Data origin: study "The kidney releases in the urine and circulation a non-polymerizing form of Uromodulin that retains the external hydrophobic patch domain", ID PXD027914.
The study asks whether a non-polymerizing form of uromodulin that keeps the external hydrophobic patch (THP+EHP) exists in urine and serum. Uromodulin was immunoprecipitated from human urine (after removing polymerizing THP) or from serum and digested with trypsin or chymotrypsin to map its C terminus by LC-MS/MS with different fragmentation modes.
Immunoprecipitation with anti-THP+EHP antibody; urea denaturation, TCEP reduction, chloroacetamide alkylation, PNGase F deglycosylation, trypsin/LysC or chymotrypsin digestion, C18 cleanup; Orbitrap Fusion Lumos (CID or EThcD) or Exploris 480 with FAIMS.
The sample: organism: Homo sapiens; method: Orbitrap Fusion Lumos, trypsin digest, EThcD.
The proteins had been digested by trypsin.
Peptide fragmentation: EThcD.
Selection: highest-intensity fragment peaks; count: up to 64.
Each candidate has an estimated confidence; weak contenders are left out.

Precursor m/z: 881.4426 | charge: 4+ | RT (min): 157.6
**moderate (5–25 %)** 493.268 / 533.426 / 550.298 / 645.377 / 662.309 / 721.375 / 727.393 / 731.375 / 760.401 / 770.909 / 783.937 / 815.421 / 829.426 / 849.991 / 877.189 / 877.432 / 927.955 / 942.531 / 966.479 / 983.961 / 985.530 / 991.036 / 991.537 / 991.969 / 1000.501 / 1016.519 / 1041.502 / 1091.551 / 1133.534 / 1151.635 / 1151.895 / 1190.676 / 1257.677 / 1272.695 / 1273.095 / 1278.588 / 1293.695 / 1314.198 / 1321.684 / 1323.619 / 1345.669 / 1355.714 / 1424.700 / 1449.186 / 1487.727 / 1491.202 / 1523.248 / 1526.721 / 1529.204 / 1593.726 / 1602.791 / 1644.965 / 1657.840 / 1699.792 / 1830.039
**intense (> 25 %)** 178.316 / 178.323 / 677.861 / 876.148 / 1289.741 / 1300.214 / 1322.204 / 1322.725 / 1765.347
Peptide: FGVSAAAASAGPAAAAAVVEEQTEFNVMLTEAGEKK [0.60]
Peak assignments: z31 2+ at 1523.248, y17 2+ at 991.969, y18 2+ at 1041.502, z17 2+ at 983.961, z30 2+ at 1487.727, y26 2+ at 1345.669, y28 2+ at 1424.700, precursor-NH3 4+ at 877.189, c6 at 550.298